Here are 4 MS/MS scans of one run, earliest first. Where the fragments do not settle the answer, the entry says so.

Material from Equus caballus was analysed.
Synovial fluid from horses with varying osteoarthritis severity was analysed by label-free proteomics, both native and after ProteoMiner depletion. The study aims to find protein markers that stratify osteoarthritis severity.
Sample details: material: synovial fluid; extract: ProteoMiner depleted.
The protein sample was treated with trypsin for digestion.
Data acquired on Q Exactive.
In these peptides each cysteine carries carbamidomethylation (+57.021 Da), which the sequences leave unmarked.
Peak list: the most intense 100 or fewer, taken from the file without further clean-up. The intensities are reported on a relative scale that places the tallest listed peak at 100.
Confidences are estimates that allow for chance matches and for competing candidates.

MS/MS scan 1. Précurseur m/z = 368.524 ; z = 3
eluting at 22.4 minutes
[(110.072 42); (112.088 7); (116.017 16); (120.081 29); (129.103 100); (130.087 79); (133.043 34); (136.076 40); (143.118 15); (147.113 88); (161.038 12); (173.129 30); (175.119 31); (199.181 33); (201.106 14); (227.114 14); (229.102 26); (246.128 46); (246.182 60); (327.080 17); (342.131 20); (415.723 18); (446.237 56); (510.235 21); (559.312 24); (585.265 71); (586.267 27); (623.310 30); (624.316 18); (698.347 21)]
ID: not identified

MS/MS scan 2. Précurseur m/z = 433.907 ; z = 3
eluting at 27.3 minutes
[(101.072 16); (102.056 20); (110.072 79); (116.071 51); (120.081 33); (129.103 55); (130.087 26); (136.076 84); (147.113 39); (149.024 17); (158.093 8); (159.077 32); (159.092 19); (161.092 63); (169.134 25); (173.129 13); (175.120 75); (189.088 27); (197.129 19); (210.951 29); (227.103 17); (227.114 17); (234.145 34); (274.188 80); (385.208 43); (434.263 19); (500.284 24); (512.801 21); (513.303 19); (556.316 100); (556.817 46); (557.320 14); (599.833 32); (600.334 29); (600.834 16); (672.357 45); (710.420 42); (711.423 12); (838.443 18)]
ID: TSSASRPLPEVR (prob. 99%)
Explained intensity: 46%
Peak labels:
  102.056 immonium E
  158.093 y1-NH3
  161.092 a2
  175.120 y1
  189.088 b2
  274.188 y2
  500.284 y4
  512.801 y9++
  513.303 y9++ M+1
  556.316 y10++
  556.817 y10++ M+1
  557.320 y10++ M+2
  599.833 y11++
  600.334 y11++ M+1
  600.834 y11++ M+2
  710.420 y6
  711.423 y6 M+1

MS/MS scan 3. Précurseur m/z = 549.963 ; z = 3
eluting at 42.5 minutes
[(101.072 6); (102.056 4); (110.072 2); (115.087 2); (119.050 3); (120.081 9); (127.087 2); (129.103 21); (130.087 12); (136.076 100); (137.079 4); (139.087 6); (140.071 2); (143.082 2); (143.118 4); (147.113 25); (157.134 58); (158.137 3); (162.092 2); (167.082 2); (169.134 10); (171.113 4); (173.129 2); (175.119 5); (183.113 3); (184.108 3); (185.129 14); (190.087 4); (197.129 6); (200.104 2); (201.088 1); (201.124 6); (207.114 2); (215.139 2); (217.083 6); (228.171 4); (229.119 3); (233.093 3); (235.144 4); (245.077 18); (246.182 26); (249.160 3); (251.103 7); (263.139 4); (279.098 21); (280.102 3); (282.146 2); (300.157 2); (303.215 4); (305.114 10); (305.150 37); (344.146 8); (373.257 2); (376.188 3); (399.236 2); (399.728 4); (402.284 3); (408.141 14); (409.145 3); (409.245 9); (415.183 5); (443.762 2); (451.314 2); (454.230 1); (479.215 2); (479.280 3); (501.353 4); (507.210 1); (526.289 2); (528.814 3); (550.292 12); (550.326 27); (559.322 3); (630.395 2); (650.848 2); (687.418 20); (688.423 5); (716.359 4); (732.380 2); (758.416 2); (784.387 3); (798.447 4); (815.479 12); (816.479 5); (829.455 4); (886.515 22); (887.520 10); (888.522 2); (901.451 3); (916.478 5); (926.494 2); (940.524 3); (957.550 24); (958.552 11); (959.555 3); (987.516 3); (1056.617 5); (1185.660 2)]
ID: ALYDEVAAQGEVVRK (prob. 99%)
Explained intensity: 68%
Peak labels:
  101.072 immonium Q
  102.056 immonium E
  115.087 internal-AA-CO
  129.103 y1-H2O
  130.087 y1-NH3
  136.076 immonium Y
  137.079 immonium Y M+1
  143.082 internal-AA
  143.118 internal-VA-CO
  147.113 y1
  157.134 a2
  158.137 a2 M+1
  171.113 internal-VA
  185.129 b2
  200.104 internal-AQ
  201.124 internal-EV-CO
  217.083 internal-DE-CO
  229.119 internal-EV
  245.077 internal-DE
  251.103 internal-YD-CO
  279.098 internal-YD
  280.102 internal-YD M+1
  282.146 internal-EVA-H2O
  300.157 internal-EVA
  303.215 y2
  344.146 internal-DEV
  399.236 y7-H2O++
  399.728 y7-NH3++
  402.284 y3
  408.141 internal-YDE
  409.145 internal-YDE M+1
  415.183 internal-DEVA
  443.762 y8++
  479.280 y9++
  501.353 y4
  507.210 internal-YDEV
  528.814 y10++
  630.395 y5
  650.848 y12++
  687.418 y6
  688.423 y6 M+1
  732.380 y13++
  798.447 y7-NH3
  815.479 y7
  816.479 y7 M+1
  886.515 y8
  887.520 y8 M+1
  888.522 y8 M+2
  940.524 y9-NH3
  957.550 y9
  958.552 y9 M+1
  959.555 y9 M+2
  1056.617 y10
  1185.660 y11

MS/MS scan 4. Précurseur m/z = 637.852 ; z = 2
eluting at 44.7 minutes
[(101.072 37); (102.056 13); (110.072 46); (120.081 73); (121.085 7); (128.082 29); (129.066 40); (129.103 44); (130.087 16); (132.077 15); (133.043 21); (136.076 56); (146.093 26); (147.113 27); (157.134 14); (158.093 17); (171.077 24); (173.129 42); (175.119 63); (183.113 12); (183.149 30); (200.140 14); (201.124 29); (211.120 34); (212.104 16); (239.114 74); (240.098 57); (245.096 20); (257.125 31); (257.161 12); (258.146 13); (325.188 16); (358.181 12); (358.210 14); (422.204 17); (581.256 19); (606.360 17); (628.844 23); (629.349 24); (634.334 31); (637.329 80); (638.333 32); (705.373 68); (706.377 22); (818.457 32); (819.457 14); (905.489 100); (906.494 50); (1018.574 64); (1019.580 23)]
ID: QQISLATQMVR (prob. 98%)
Explained intensity: 51%
Peak labels:
  101.072 a1
  158.093 y1-NH3
  173.129 internal-IS-CO
  175.119 y1
  183.113 internal-IS-H2O
  201.124 internal-IS
  239.114 b2-H2O
  240.098 b2-NH3
  257.125 b2
  257.161 y2-NH3
  628.844 precursor-H2O++
  629.349 precursor-H2O++ M+1
  634.334 y5
  705.373 y6
  706.377 y6 M+1
  818.457 y7
  819.457 y7 M+1
  905.489 y8
  906.494 y8 M+1
  1018.574 y9
  1019.580 y9 M+1